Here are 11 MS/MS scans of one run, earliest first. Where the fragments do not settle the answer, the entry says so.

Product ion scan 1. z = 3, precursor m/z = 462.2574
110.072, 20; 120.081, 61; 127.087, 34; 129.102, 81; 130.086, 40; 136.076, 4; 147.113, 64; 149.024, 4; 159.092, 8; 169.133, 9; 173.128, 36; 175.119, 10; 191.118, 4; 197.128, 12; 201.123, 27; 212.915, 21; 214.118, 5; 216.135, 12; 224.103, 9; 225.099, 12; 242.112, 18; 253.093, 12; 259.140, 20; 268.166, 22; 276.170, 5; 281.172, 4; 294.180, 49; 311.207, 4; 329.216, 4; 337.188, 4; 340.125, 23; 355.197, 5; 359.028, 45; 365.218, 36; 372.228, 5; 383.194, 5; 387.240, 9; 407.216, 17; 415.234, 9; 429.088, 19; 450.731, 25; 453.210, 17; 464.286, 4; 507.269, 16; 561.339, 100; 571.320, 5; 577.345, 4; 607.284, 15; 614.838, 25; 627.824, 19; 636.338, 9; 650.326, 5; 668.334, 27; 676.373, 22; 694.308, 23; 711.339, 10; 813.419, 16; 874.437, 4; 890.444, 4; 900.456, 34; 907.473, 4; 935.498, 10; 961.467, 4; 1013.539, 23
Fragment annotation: 110.072 -> immonium H, 120.081 -> immonium F, 129.102 -> y1-H2O, 130.086 -> y1-NH3, 147.113 -> y1, 169.133 -> int PV-CO, 173.128 -> a2, 197.128 -> int PV, 201.123 -> b2, 225.099 -> int SH, 253.093 -> int HD, 259.140 -> int SK(+43.01), 268.166 -> int PVA, 276.170 -> y2-H2O, 281.172 -> y5²⁺, 294.180 -> y2, 340.125 -> int SHD, 365.218 -> y3, 383.194 -> int DPVA, 407.216 -> y7²⁺, 415.234 -> int PVAF, 450.731 -> y8²⁺, 453.210 -> int LSHD, 464.286 -> y4, 507.269 -> y9²⁺, 561.339 -> y5, 627.824 -> y11-NH3²⁺, 636.338 -> y11²⁺, 813.419 -> y7, 900.456 -> y8, 1013.539 -> y9
Proposed peptide: ISK(+43.01)LSHDPVAFK
Match confidence: 0.80
Runners-up: (+43.01)-ISKLSHDPVAFK 0.10

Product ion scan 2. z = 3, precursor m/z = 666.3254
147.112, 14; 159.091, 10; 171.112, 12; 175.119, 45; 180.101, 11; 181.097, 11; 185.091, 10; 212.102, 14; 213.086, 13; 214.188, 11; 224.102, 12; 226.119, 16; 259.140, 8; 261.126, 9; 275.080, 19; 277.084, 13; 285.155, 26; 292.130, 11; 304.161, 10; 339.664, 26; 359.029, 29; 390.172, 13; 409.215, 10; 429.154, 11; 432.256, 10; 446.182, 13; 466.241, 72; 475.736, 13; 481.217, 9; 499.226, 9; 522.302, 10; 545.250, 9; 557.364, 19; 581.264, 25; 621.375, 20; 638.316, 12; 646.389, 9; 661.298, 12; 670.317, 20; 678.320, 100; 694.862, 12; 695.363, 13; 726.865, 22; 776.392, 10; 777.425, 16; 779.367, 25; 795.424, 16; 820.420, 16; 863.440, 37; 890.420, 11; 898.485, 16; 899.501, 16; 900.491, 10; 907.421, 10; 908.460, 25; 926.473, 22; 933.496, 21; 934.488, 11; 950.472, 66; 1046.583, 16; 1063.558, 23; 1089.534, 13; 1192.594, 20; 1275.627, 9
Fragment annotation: 175.119 -> y1, 275.080 -> b2, 304.161 -> y2, 390.172 -> int LM(+15.99)E, 429.154 -> b3-NH3, 432.256 -> y3, 446.182 -> b3, 475.736 -> y8²⁺, 545.250 -> b4, 638.316 -> y11-CH4SO²⁺, 646.389 -> y5, 670.317 -> y11²⁺, 694.862 -> y12-CH4SO²⁺, 695.363 -> y12-CH4SO²⁺ 13C, 726.865 -> y12²⁺, 776.392 -> y13²⁺, 863.440 -> y7, 950.472 -> y8, 1063.558 -> y9, 1192.594 -> y10, 1275.627 -> y11-CH4SO
Proposed peptide: NC(+57.02)K(+43.01)VLM(+15.99)ELSGC(+57.02)TLKER
Match confidence: 0.90

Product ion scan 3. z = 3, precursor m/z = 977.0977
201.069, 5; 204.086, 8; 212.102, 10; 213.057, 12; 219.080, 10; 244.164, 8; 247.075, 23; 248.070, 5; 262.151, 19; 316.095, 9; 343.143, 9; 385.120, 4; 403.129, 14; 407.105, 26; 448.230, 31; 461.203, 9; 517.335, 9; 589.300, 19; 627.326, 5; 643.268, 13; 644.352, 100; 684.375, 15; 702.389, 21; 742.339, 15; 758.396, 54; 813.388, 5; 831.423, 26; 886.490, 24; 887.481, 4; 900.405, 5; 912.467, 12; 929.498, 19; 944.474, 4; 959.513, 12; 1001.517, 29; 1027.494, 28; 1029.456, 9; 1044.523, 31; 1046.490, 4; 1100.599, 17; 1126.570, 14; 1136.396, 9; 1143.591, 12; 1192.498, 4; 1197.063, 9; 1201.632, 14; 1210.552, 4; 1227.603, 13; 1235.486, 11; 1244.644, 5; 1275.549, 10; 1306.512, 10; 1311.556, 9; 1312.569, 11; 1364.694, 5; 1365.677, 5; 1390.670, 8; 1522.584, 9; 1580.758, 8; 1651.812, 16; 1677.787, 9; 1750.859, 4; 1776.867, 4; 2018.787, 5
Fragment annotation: nothing assigned
Proposed peptide: unknown

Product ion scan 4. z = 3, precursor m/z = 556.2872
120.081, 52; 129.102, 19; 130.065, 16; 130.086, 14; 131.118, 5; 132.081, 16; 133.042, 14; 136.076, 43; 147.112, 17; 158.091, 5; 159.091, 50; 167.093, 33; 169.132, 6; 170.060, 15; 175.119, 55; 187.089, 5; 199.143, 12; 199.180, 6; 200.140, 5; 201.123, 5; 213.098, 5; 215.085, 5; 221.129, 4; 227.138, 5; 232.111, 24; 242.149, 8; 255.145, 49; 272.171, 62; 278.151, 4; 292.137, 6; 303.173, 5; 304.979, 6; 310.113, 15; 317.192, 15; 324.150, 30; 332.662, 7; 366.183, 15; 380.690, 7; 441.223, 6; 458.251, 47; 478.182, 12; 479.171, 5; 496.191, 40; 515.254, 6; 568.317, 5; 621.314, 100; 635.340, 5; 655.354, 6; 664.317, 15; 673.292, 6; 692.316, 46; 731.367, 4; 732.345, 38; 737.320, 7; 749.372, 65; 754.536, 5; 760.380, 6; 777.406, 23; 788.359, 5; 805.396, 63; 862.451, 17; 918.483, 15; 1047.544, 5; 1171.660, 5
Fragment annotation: 136.076 -> immonium Y, 158.091 -> y1-NH3, 159.091 -> immonium W, 175.119 -> y1, 242.149 -> int LQ, 255.145 -> y2-NH3, 272.171 -> y2, 292.137 -> int H(+57.02)P, 310.113 -> int DH(+57.02), 441.223 -> y3-NH3, 458.251 -> y3, 478.182 -> b3-H2O, 496.191 -> b3, 621.314 -> y4, 664.317 -> a5, 692.316 -> b5, 732.345 -> y5-NH3, 749.372 -> y5, 777.406 -> a6, 805.396 -> b6, 862.451 -> y6, 918.483 -> b7, 1171.660 -> y9
Proposed peptide: WDH(+57.02)PVLLQYWPR
Match confidence: 0.65

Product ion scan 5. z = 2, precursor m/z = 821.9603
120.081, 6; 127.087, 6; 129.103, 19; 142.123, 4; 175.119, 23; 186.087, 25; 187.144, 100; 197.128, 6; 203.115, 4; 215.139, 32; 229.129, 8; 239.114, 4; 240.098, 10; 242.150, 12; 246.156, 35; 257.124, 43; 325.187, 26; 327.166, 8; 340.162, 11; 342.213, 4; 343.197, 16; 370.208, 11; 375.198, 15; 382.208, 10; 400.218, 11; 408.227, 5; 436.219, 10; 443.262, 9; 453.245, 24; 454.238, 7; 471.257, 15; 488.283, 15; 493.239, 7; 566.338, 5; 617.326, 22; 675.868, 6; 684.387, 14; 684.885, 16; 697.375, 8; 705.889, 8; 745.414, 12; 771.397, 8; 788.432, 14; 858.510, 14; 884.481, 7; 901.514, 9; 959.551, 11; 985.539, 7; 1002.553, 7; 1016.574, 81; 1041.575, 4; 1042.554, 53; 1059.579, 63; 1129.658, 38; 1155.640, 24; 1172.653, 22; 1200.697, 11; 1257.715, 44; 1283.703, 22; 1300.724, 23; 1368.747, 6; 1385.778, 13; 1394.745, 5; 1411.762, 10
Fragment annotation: 175.119 -> y1, 186.087 -> int QG, 187.144 -> a2, 197.128 -> b2-H2O, 215.139 -> b2, 229.129 -> y2-NH3, 242.150 -> int IQ, 246.156 -> y2, 257.124 -> int QGA, 325.187 -> b3-H2O, 343.197 -> b3, 370.208 -> int IQGA, 375.198 -> y3, 382.208 -> b4-H2O, 400.218 -> b4, 443.262 -> a5, 453.245 -> b5-H2O, 471.257 -> b5, 488.283 -> y4, 705.889 -> y13-H2O²⁺, 771.397 -> y6-NH3, 788.432 -> y6, 884.481 -> y7-NH3, 901.514 -> y7, 985.539 -> y8-NH3, 1002.553 -> y8, 1041.575 -> y9-H2O, 1042.554 -> y9-NH3, 1059.579 -> y9, 1155.640 -> b11, 1172.653 -> y10, 1283.703 -> y12-NH3, 1300.724 -> y12, 1411.762 -> y13-NH3
Proposed peptide: TIQGAIGTLK(+57.02)DIEAR
Match confidence: 0.65
Runners-up: TIQGAIGTLKD(+57.02)IEAR 0.05

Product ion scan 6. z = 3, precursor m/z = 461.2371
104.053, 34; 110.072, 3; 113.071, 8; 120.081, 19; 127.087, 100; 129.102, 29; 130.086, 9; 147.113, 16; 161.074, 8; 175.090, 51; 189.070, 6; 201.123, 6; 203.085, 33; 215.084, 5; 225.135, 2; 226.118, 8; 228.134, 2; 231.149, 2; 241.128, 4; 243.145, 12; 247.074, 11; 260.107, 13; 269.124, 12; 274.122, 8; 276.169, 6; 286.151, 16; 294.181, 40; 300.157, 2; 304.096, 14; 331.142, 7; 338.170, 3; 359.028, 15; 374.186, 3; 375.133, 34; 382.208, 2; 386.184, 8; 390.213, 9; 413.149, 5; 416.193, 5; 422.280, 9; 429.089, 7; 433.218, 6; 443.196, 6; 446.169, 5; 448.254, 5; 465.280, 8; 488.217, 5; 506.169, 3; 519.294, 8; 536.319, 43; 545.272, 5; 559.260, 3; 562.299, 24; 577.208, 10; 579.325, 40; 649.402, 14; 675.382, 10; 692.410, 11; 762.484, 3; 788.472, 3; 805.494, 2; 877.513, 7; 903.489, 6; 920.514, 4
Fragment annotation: 104.053 -> immonium M, 120.081 -> immonium F, 129.102 -> y1-H2O, 130.086 -> y1-NH3, 147.113 -> y1, 161.074 -> int GM-CO, 175.090 -> a2, 189.070 -> int GM, 203.085 -> b2, 228.134 -> int IN, 247.074 -> int MD, 260.107 -> int MAG, 274.122 -> b3, 276.169 -> y2-H2O, 286.151 -> int NK(+43.01), 294.181 -> y2, 304.096 -> int GMD, 331.142 -> b4, 375.133 -> int AGMD, 433.218 -> int NK(+43.01)F, 448.254 -> y3-NH3, 465.280 -> y3, 562.299 -> y4-NH3, 577.208 -> b6, 579.325 -> y4, 675.382 -> y5-NH3, 692.410 -> y5, 788.472 -> y6-NH3, 805.494 -> y6, 903.489 -> y7-NH3, 920.514 -> y7
Proposed peptide: AMAGMDLINK(+43.01)FK
Match confidence: 0.90

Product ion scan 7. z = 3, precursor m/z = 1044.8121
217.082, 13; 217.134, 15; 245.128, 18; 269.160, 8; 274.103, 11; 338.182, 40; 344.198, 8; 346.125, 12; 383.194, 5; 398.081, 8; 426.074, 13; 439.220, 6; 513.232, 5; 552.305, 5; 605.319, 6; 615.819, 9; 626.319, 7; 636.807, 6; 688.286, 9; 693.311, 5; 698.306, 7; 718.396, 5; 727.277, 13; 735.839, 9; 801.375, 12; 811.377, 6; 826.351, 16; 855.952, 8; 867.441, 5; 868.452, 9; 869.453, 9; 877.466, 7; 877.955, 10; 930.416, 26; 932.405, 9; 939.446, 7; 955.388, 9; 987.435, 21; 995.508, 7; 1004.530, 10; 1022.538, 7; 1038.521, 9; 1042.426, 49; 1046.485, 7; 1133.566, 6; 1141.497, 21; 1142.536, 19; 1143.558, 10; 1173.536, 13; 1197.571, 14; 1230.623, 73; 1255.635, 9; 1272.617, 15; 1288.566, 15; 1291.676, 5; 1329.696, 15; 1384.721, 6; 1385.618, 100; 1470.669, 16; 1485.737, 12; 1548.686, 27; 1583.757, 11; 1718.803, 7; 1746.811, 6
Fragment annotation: 274.103 -> int SEG, 338.182 -> y2, 344.198 -> int PFV, 693.311 -> y11²⁺, 727.277 -> y5, 826.351 -> y6, 955.388 -> y7, 1042.426 -> y8, 1141.497 -> y9, 1288.566 -> y10, 1385.618 -> y11, 1470.669 -> b26-H2O²⁺, 1548.686 -> y12, 1718.803 -> y14
Proposed peptide: (+42.01)-TM(+15.99)HGGFLEGPISEGIYPFVSEVNC(+57.02)DYR
Match confidence: 0.30

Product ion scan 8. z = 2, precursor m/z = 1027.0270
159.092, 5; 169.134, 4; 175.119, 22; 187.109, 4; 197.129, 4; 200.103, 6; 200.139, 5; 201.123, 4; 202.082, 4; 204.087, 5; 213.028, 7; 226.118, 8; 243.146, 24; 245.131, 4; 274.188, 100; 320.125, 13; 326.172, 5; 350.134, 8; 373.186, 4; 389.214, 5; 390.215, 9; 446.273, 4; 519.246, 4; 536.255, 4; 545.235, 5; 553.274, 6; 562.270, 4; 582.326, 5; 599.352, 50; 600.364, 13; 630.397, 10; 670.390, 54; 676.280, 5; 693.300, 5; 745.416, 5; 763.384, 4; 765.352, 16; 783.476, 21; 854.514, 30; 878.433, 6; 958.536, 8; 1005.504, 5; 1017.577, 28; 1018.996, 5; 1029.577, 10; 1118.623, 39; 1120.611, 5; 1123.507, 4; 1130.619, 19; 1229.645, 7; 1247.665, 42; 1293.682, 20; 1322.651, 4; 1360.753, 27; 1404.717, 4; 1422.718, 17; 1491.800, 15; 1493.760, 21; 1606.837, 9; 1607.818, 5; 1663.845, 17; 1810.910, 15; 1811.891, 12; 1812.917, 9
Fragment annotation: 175.119 -> y1, 226.118 -> b2-NH3, 243.146 -> b2, 245.131 -> int ML, 274.188 -> y2, 320.125 -> int FGD, 326.172 -> int PID, 373.186 -> b3-NH3, 389.214 -> y3, 390.215 -> b3, 545.235 -> b5-NH3, 562.270 -> b5, 582.326 -> y5-NH3, 599.352 -> y5, 670.390 -> y6, 676.280 -> b6-NH3, 693.300 -> b6, 783.476 -> y7, 854.514 -> y8, 1017.577 -> y9, 1118.623 -> y10, 1229.645 -> y11-H2O, 1247.665 -> y11, 1360.753 -> y12, 1491.800 -> y13, 1606.837 -> y14, 1663.845 -> y15, 1810.910 -> y16
Proposed peptide: AK(+43.01)FGDMLETYAIAPIDVR
Match confidence: 0.85

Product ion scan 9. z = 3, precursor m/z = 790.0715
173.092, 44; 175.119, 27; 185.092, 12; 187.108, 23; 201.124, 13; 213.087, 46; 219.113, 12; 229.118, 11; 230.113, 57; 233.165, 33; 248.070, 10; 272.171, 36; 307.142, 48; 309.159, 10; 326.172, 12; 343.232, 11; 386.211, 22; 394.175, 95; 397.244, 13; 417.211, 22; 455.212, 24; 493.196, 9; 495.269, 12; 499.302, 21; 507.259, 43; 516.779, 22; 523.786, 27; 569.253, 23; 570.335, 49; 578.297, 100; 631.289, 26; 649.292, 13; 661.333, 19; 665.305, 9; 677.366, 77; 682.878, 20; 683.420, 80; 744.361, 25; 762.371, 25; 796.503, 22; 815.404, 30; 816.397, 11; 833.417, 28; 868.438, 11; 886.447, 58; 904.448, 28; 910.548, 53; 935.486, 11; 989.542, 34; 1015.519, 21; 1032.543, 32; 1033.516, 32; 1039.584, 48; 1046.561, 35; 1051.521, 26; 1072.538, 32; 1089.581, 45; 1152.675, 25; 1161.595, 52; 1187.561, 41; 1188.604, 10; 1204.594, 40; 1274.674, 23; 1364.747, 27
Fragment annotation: 173.092 -> b2, 185.092 -> int PS, 201.124 -> int LS, 219.113 -> int AF, 229.118 -> int ID, 230.113 -> b3, 248.070 -> int SC(+57.02), 307.142 -> y2, 394.175 -> y3, 507.259 -> y4, 516.779 -> y9²⁺, 578.297 -> y5, 631.289 -> b8-H2O, 649.292 -> b8, 677.366 -> y6, 744.361 -> b9-H2O, 762.371 -> b9, 815.404 -> b10-H2O, 833.417 -> b10, 886.447 -> b11-H2O, 904.448 -> b11, 935.486 -> y8, 1015.519 -> y9-NH3, 1032.543 -> y9, 1033.516 -> b12-H2O, 1051.521 -> b12, 1072.538 -> y10-NH3, 1089.581 -> y10, 1187.561 -> y11-NH3, 1204.594 -> y11
Proposed peptide: TAGAGSGFLAAFIDGPSK(+43.01)VALSC(+57.02)K
Match confidence: 0.90

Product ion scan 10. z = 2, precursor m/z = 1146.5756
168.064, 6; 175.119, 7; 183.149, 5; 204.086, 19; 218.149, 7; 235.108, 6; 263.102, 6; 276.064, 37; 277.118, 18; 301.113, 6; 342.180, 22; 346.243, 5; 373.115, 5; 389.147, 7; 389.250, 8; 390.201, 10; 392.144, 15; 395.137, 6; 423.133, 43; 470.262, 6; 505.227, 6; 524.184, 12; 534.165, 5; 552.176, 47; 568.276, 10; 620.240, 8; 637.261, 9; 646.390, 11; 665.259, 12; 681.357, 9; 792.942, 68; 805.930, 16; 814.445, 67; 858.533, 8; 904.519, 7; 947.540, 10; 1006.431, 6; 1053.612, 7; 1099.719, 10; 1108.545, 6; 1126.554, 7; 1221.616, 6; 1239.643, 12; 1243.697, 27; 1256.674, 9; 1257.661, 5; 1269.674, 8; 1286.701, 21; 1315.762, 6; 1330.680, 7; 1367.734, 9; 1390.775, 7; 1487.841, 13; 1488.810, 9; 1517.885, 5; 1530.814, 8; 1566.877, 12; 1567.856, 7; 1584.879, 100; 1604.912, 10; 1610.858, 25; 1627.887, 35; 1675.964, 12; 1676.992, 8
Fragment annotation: nothing assigned
Proposed peptide: unknown

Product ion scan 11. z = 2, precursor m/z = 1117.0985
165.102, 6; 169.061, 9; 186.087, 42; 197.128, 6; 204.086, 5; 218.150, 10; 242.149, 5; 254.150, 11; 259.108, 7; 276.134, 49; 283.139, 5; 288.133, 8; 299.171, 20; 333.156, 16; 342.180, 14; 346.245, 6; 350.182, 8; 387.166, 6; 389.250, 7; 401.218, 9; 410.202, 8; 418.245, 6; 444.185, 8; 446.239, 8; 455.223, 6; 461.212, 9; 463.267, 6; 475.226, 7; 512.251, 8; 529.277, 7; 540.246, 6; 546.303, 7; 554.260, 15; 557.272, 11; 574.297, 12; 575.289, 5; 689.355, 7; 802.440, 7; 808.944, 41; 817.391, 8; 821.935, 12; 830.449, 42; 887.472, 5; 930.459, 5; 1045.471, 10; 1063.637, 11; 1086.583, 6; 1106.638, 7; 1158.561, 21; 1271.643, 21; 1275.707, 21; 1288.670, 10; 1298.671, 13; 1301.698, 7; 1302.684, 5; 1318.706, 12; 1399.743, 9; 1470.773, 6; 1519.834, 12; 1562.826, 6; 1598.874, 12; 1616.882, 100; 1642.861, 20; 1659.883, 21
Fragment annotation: 169.061 -> b2-NH3, 186.087 -> b2, 218.150 -> y2, 333.156 -> b3, 342.180 -> int PPF, 389.250 -> y3, 401.218 -> int TWI, 444.185 -> b4-NH3, 461.212 -> b4, 546.303 -> a5, 554.260 -> int PPFPD, 557.272 -> b5-NH3, 574.297 -> b5, 821.935 -> y14-NH3²⁺, 830.449 -> y14²⁺, 1106.638 -> y9, 1301.698 -> y11-NH3, 1318.706 -> y11, 1562.826 -> y13, 1642.861 -> y14-NH3, 1659.883 -> y14
Proposed peptide: GQFQLPPFPDFGTWIIK(+43.01)AK
Match confidence: 0.55
Runners-up: GQFQLPPFPDFGTWIIKAK(+43.01) 0.05

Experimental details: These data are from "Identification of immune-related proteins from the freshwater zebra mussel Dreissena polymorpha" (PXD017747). Sample source (organism): Dreissena polymorpha. The study looks for immune proteins of the zebra mussel Dreissena polymorpha by exposing pooled hemolymph ex vivo for 4 h to the protozoan Cryptosporidium parvum or to RNA poly I:C (a virus mimic), against unexposed controls. Hemocytes and plasma were analysed separately by label-free shotgun proteomics, with five replicates per condition and compartment. Protein digestion was performed with trypsin. Tandem mass spectra were obtained on Q Exactive HF.